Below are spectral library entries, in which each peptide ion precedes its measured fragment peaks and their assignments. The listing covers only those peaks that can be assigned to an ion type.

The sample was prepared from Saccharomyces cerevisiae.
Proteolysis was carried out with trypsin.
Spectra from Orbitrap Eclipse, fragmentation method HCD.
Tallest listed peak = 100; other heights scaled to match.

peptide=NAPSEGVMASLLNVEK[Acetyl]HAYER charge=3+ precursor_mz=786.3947
157.097 26 int(GV)
158.093 65 a2
167.082 11 int(PS-H2O)
173.129 8 int(SL-CO)
175.119 39 y1
185.092 26 int(PS)
186.088 23 b2
201.124 14 int(SL)
272.108 7 int(MAS-H2O)
274.105 9 int(SEG)
283.140 9 b3
288.138 8 int(GVM)
290.116 8 int(MAS)
296.125 31 int(PSE-H2O)
300.156 10 int(EK[Acetyl])
304.162 8 y2
314.135 27 int(PSE)
353.145 8 b4-NH3
371.157 29 int(PSEG)
467.225 29 y3
470.225 28 int(PSEGV)
537.273 8 y8 2+
537.774 9 y8 2+ 13C
538.263 37 y4
594.297 20 y9 2+
601.266 8 int(PSEGVM)
650.837 17 y10 2+
675.321 55 y5
724.697 48 y19 3+
750.894 32 y12 2+
845.427 46 y6
851.931 53 y14 2+
852.435 67 y14 2+ 13C
901.467 15 y15 2+
929.979 47 y16 2+
956.453 8 y7-H2O
974.469 78 y7
985.494 11 y17-H2O 2+
994.499 41 y17 2+
1038.018 38 y18 2+
1038.517 61 y18 2+ 13C
1073.536 41 y8
1086.542 40 y19 2+
1087.043 59 y19 2+ 13C
1187.581 100 y9
1300.663 60 y10
1413.748 20 y11
1500.782 48 y12
1571.816 24 y13
1572.821 26 y13 13C
1702.857 26 y14
Conf.: 99%